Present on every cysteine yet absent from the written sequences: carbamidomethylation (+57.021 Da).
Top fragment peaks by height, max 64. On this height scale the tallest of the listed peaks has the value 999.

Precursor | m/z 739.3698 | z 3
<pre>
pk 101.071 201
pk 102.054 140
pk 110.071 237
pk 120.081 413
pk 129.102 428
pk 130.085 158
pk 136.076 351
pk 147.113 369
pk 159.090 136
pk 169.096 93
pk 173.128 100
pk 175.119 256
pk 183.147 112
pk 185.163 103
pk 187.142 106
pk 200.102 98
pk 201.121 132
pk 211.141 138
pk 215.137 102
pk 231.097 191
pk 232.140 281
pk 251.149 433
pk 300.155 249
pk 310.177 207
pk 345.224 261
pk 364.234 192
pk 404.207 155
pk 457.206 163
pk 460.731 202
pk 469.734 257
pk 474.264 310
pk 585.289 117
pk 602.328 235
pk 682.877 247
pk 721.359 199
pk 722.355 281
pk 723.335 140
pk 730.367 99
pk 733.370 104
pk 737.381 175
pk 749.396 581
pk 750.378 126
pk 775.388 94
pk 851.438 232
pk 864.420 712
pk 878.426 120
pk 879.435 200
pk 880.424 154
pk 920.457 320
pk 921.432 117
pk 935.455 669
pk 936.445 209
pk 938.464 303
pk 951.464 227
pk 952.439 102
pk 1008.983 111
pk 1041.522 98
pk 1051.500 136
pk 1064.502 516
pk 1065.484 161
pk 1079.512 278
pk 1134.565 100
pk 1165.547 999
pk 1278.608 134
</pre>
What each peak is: Q immonium = 101.07, E immonium = 102.05, H immonium = 110.07, F immonium = 120.08, y1 = 175.12, internal LT-CO = 187.14, internal LT = 215.14, internal TE = 231.10, y2 = 232.14, b2 = 251.15, internal ELG = 300.16, y3 = 345.22, b3 = 364.23, b9-H2O^2 = 460.73, b9^2 = 469.73, y4 = 474.26, y5-NH3 = 585.29, y5 = 602.33, precursor-H2O^3 = 733.37, b7 = 737.38, y6 = 749.40, b8 = 851.44, y7 = 864.42, b9-H2O = 920.46, b9-NH3 = 921.43, y8 = 935.46, b17^2 = 936.45, b9 = 938.46, y9 = 1064.50, y10 = 1165.55
Peptide call: LHLGSTQNSLTEADFQELGR
Certainty: very strong
Chemical formula: C94H150N28O34
Calculated mass: 2215.0869 Da
Intensity explained: 61%
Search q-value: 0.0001
Species: Mus musculus

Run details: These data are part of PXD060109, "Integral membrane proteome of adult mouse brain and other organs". Sample from Mus musculus. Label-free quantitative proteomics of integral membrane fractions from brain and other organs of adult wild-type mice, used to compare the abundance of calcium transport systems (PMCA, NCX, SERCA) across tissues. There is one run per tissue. Sample conditions: genotype: wild type; material: intestine; extract: integral membrane fraction (carbonate-extracted); time: adult. enzyme=trypsin.